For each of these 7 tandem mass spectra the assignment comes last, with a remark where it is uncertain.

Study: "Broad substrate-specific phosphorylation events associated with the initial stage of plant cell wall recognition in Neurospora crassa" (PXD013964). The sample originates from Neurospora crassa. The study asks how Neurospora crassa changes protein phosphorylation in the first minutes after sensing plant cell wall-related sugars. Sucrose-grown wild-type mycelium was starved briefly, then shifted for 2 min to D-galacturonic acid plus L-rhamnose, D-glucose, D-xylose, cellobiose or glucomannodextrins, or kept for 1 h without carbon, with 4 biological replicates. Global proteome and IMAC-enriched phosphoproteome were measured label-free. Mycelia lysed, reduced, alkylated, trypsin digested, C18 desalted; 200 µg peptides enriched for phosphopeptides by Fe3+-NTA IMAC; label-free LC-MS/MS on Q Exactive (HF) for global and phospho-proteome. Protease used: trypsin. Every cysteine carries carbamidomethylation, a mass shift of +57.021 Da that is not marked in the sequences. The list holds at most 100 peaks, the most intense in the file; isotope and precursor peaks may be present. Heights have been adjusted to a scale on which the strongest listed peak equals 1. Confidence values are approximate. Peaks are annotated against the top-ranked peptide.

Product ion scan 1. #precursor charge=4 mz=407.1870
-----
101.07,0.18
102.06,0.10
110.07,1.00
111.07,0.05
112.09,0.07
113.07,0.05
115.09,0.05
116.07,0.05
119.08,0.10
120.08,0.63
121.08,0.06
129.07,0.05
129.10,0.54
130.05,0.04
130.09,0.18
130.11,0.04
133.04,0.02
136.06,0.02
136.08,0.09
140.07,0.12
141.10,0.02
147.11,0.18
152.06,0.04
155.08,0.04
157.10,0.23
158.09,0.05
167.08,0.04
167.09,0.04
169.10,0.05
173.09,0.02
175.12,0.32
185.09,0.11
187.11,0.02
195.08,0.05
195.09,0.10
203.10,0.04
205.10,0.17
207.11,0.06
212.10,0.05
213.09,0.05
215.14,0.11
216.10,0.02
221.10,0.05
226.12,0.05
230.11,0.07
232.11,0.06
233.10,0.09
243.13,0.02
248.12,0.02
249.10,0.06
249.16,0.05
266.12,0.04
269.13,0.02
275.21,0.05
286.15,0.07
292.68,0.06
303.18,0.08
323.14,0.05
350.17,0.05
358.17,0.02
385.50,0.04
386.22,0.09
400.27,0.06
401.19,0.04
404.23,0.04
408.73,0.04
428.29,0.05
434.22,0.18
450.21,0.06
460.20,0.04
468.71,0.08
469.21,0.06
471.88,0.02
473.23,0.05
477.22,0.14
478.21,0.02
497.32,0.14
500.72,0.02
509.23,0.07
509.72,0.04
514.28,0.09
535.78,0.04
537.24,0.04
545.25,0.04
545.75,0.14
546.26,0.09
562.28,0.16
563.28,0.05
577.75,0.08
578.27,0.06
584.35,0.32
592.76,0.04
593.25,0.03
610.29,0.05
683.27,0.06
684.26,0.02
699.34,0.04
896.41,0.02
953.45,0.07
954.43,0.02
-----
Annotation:
110.07  Imm-H
175.12  y1
101.07  Imm-Q
434.22  y3
562.28  y4
545.75  y9-64^2
477.22  y8-64^2
215.14  a2
102.06  Imm-E
546.26  y9-64^2 isotope
303.18  y2
577.75  y9^2
286.15  y2-17
509.23  y8^2
953.45  y8-64
112.09  Imm-R-17
350.17  y5^2
111.07  Imm-H isotope
158.09  y1-17
545.25  y4-17
509.72  y8^2 isotope
699.34  y5
385.50  y9^3
500.72  y8-17^2
243.13  b2
Best candidate: IETQHGM[Oxidation]NHQMQR (prob. 0.99)
Calculated mass: 1624.7198 Da
Precursor error: -0.6 ppm
Intensity explained: 36%
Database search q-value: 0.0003
Species: Neurospora crassa

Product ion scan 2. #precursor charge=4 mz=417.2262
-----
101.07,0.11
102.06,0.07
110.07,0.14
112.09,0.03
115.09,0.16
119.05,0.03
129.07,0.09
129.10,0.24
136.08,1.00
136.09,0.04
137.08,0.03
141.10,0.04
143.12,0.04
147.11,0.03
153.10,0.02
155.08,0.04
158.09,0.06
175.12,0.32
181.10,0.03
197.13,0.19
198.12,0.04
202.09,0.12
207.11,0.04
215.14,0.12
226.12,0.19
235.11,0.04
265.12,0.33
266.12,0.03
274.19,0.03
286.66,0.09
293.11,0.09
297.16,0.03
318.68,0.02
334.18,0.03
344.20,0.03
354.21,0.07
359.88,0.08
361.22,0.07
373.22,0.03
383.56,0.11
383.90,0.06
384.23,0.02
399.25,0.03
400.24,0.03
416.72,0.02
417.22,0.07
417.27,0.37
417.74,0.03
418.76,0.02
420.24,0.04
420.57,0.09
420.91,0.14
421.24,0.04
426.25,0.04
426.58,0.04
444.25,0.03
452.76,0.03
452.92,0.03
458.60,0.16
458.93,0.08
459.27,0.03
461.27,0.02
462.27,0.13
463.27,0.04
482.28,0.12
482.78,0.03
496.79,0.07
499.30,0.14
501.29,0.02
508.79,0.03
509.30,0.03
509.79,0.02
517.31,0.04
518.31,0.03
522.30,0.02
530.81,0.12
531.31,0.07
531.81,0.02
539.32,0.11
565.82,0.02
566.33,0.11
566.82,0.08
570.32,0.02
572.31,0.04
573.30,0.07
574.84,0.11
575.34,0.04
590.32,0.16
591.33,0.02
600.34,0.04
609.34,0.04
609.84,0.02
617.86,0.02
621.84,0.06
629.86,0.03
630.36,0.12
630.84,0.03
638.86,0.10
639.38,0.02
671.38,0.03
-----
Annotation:
136.08  Imm-Y
265.12  a2
175.12  y1
226.12  internal PQ
458.60  y12^3
482.28  y8-17^2
530.81  y9-17^2
383.56  y10^3
101.07  Imm-Q
566.33  y10-17^2
574.84  y10^2
539.32  y9^2
638.86  y11^2
293.11  b2
458.93  y12^3 isotope
359.88  y9^3
566.82  y10-17^2 isotope
531.31  y9-17^2 isotope
417.22  precursor^4
102.06  Imm-E
158.09  y1-17
383.90  y10^3 isotope
575.34  y10^2 isotope
426.58  y11^3 isotope
426.25  y11^3
198.12  internal PQ-28
629.86  y11-18^2
297.16  internal PQA
266.12  a2 isotope
137.08  Imm-Y isotope
459.27  y12^3 2nd isotope
373.22  y3
482.78  y8-17^2 isotope
344.20  y12^4
112.09  Imm-R-17
565.82  y10-18^2
531.81  y9-17^2 2nd isotope
Best candidate: YEPQAPPRPTRPTR (prob. 0.98)
Calculated mass: 1664.8747 Da
Precursor error: +0.6 ppm
Intensity explained: 51%
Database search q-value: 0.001
Species: Neurospora crassa

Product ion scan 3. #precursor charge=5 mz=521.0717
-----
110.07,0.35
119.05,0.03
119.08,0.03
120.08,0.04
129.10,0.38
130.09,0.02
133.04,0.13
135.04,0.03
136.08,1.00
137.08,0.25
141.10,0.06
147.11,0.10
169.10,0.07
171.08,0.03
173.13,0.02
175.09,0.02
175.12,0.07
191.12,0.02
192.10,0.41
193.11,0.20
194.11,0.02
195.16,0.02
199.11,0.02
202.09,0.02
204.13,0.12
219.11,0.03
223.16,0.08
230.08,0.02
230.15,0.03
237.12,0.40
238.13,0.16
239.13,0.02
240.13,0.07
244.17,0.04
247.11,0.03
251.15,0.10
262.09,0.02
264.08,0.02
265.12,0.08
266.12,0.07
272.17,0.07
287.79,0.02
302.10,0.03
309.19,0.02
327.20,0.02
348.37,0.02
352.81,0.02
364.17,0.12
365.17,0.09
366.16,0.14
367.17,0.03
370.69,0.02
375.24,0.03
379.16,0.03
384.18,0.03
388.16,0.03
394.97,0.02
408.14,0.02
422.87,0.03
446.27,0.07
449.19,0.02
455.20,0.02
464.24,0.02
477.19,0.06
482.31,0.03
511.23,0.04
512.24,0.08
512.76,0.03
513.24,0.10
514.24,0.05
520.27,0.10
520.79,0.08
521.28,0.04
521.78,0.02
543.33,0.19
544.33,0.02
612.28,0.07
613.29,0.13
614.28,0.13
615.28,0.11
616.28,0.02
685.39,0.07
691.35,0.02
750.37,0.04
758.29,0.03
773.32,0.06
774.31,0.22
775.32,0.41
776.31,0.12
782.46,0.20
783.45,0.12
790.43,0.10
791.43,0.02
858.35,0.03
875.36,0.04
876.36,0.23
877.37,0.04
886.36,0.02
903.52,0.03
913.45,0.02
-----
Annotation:
110.07  Imm-H
782.46  y8
543.33  y5
272.17  y5^2
446.27  y4
175.12  y1
477.19  b4
375.24  y3
544.33  y5 isotope
449.19  a4
Best candidate: SDHHVTVDHAGHSIPTKPAAPASIR (prob. 0.90)
Calculated mass: 2600.3208 Da
Precursor error: +0.5 ppm
Intensity explained: 13%
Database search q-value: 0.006
Species: Neurospora crassa

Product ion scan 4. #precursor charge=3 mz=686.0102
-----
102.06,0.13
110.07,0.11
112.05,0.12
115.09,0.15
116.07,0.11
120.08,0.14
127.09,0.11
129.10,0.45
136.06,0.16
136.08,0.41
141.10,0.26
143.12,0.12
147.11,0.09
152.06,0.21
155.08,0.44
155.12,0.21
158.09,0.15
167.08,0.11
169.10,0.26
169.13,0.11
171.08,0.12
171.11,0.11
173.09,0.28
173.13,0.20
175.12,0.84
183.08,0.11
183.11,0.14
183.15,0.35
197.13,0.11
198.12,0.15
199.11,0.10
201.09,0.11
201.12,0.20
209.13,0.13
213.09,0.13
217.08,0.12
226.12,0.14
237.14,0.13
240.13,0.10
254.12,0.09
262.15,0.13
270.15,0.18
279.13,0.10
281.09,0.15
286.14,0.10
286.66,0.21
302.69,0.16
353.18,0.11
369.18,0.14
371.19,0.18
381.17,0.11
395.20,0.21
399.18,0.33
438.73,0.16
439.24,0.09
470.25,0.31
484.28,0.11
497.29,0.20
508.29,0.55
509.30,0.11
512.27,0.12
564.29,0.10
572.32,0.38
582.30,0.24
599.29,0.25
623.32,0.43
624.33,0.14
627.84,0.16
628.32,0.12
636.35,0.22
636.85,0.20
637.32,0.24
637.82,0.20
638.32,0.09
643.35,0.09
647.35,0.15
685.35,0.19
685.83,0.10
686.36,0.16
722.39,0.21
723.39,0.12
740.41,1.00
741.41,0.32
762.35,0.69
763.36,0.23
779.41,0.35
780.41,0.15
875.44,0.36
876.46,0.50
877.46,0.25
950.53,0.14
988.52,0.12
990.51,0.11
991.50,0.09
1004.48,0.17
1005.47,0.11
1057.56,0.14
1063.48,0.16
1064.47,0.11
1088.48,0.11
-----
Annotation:
740.41  y7
175.12  y1
572.32  y5
875.44  b17-18^2
741.41  y7 isotope
582.30  b6-98
722.39  y7-18
286.66  y5^2
158.09  y1-17
950.53  y9
102.06  Imm-E
723.39  y7-18 isotope
143.12  a2
1088.48  b10-18
171.11  b2
991.50  y18-17^2
643.35  y6
Best candidate: GIARDS[Phospho]PVETPIPAPVSNR (prob. 0.80); or GIARDSPVET[Phospho]PIPAPVSNR (prob. 0.10)
Species: Neurospora crassa

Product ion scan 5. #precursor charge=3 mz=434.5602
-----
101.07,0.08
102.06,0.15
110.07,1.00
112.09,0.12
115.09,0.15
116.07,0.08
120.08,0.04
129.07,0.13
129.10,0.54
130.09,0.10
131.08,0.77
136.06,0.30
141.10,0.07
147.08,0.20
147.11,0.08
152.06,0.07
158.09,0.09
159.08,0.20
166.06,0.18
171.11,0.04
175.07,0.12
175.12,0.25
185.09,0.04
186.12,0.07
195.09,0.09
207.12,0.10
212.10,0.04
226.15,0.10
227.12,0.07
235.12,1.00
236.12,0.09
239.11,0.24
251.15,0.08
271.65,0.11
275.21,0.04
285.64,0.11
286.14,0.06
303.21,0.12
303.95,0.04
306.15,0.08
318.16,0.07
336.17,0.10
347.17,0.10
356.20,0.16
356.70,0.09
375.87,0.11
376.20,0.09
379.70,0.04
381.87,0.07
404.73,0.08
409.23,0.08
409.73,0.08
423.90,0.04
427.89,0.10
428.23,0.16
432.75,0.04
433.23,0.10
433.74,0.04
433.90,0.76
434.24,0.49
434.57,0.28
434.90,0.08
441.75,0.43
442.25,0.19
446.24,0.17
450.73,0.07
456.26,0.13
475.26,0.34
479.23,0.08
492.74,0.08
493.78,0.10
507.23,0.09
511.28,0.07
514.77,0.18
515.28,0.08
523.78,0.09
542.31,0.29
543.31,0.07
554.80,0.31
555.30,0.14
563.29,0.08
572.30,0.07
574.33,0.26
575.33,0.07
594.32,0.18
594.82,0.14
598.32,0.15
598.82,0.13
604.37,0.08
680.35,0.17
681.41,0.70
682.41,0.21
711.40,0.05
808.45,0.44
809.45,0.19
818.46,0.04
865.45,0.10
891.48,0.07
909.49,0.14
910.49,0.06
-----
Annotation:
110.07  Imm-H
131.08  a2
129.10  y1-18
808.45  y7
475.26  y4
574.33  y5
159.08  b2
809.45  y7 isotope
514.77  y9-18^2
446.24  y8-18^2
356.20  y6^2
428.23  internal VGDR
909.49  y8
112.09  Imm-R-17
303.21  y2
130.09  y1-17
336.17  internal PHT
523.78  y9^2
306.15  internal APH
515.28  y9-18^2 isotope
563.29  y10-18^2
147.11  y1
404.73  y7^2
572.30  y10^2
381.87  y10^3
575.33  y5 isotope
318.16  internal PHT-18
891.48  y8-18
711.40  y6
Best candidate: SAPHTPHVGDRK (prob. 0.99)
Calculated mass: 1300.6636 Da
Precursor error: -3.7 ppm
Intensity explained: 36%
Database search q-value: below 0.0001
Species: Neurospora crassa

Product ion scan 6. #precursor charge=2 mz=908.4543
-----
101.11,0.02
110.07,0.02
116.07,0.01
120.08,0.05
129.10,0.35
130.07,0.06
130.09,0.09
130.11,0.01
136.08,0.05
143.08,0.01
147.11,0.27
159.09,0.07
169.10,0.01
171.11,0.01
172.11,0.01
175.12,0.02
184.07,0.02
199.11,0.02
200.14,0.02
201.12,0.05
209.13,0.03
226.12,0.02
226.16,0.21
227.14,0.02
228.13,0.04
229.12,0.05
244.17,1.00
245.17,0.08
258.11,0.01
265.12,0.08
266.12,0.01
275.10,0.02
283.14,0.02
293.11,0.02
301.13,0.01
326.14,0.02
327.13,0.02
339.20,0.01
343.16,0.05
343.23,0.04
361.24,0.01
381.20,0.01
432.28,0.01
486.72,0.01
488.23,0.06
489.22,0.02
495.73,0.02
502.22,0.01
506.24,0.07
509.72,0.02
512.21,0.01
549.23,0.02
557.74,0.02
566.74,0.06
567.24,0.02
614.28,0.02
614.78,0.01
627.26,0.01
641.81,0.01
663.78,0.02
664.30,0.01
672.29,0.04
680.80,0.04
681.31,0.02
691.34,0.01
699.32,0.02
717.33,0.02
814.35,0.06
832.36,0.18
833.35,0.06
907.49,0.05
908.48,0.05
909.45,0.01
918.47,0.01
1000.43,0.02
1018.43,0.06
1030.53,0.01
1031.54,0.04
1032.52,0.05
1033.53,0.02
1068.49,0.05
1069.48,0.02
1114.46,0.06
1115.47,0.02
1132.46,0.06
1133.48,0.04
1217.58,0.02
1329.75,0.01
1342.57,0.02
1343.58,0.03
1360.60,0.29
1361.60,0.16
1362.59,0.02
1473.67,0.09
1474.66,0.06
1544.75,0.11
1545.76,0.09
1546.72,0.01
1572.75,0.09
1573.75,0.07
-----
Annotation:
244.17  y2
129.10  y1-18
1360.60  b11
147.11  y1
226.16  y2-18
832.36  b7
1361.60  b11 isotope
1544.75  a13
1545.76  a13 isotope
1572.75  b13
130.09  y1-17
1473.67  b12
265.12  a2
245.17  y2 isotope
159.09  Imm-W
1573.75  b13 isotope
506.24  b4
833.35  b7 isotope
814.35  b7-18
488.23  b4-18
566.74  b9^2
1018.43  b8
229.12  internal ID
136.08  Imm-Y
343.16  internal NID
201.12  internal ID-28
228.13  internal NI
343.23  y3
672.29  b11-17^2
680.80  b11^2
1343.58  b11-18 isotope
293.11  b2
1342.57  b11-18
557.74  b9-18^2
1000.43  b8-18
327.13  internal PND
1362.59  b11 2nd isotope
101.11  Imm-K
200.14  internal NI-28
275.10  b2-18
567.24  b9^2 isotope
717.33  b6
509.72  b8^2
227.14  y2-17
699.32  b6-18
614.28  b10-18^2
130.11  y1-18 isotope
266.12  a2 isotope
614.78  b10-17^2
301.13  internal WN
Best candidate: EYGRPNDWNIDLVPK (prob. 0.99)
Calculated mass: 1814.8951 Da
Precursor error: -0.6 ppm
Intensity explained: 79%
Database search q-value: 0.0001
Species: Neurospora crassa

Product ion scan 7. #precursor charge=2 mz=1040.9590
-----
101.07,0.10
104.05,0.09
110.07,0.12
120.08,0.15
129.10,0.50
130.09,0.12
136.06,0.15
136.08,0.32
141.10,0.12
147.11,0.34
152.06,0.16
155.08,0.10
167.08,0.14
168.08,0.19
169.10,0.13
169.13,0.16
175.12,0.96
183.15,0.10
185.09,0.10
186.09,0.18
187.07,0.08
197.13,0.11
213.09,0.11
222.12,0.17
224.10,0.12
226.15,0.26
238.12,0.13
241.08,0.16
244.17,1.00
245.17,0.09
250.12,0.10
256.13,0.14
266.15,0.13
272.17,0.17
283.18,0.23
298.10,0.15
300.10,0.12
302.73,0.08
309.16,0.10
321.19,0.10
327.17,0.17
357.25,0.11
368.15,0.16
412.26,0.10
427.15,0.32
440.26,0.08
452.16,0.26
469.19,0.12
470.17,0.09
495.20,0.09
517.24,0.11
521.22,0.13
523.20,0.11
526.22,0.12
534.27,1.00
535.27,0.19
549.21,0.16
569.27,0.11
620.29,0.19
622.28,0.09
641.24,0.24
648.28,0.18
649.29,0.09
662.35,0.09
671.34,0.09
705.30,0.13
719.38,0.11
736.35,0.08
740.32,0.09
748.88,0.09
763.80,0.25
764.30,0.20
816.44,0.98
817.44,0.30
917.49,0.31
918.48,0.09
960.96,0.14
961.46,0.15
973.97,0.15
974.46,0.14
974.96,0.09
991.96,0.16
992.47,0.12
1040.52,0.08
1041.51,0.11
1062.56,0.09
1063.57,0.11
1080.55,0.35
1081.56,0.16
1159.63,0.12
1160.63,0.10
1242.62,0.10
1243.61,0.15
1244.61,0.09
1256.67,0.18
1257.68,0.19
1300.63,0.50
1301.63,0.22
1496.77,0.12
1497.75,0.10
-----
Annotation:
534.27  y4
816.44  y7
175.12  y1
1300.63  y11
1080.55  y9
136.08  Imm-Y
917.49  y8
817.44  y7 isotope
283.18  internal PGK
1301.63  y11 isotope
535.27  y4 isotope
168.08  b2-18
186.09  b2
1081.56  y9 isotope
120.08  Imm-F
1243.61  y10
256.13  internal TPG
238.12  internal TPG-18
1496.77  y13
300.10  b3-17
517.24  y4-17
719.38  y6
101.07  a1
104.05  Imm-M
748.88  y13^2
1244.61  y10 isotope
Best candidate: QGMTS[Phospho]PVGYYTPGKPFDR (prob. 0.55); or QGMT[Phospho]SPVGYYTPGKPFDR (prob. 0.40)
Species: Neurospora crassa